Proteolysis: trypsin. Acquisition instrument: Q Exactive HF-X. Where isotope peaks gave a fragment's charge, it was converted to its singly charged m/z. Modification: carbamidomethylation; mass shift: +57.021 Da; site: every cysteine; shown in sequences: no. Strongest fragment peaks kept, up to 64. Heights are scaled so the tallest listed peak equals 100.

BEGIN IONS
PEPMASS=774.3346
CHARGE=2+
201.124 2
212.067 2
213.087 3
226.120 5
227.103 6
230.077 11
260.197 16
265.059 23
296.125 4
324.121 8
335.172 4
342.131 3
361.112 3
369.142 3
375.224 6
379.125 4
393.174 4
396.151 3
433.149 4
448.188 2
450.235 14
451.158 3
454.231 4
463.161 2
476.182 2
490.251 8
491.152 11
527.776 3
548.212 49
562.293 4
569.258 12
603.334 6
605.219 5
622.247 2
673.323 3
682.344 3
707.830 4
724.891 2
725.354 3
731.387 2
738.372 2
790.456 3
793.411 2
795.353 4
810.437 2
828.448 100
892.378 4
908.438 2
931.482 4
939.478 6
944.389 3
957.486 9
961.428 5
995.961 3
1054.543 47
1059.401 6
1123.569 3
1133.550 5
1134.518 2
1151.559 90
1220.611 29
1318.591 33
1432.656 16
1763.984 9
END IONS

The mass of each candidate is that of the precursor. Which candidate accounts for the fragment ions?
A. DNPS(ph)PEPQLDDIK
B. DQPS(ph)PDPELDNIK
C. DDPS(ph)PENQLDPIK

Candidate A: DNPS(ph)PEPQLDDIK. Matched b and y ions stand at 11 for A, 5 for B and 2 for C.

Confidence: near certain, 99%
Ions assigned:
212.067 → b2-H2O
226.120 → internal-PQ
227.103 → internal-PE
230.077 → b2
260.197 → y2
265.059 → internal-PS(ph)
375.224 → y3
396.151 → b4-H3PO4
454.231 → internal-PQLD
490.251 → y4
491.152 → internal-PS(ph)PE
527.776 → y9++
562.293 → y10-H3PO4++
569.258 → internal-PQLDD
603.334 → y5
622.247 → b6-H3PO4
682.344 → internal-PQLDDI
725.354 → precursor-H3PO4++
731.387 → y6
810.437 → y7-H2O
828.448 → y7
939.478 → y8-H2O
957.486 → y8
1054.543 → y9
1123.569 → y10-H3PO4
1220.611 → y11-H3PO4
1318.591 → y11